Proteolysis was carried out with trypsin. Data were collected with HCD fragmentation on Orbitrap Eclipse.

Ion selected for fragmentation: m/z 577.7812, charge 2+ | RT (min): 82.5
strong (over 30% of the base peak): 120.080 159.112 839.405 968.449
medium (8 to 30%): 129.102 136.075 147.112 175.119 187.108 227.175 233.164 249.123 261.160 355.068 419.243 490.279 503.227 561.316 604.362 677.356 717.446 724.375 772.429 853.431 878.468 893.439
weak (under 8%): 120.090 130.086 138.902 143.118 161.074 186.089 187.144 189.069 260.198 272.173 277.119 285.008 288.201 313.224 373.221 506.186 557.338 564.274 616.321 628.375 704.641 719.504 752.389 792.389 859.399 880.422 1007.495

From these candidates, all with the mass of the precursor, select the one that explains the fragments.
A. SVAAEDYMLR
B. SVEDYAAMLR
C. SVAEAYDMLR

Select B (SVEDYAAMLR).

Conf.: probable
Peak labels:
- imm. Y, 136.075
- a2, 159.112
- y1, 175.119
- b2, 187.108
- y2, 288.201
- y3, 419.243
- y4, 490.279
- y5, 561.316
- y6, 724.375
- y7, 839.405
- y8, 968.449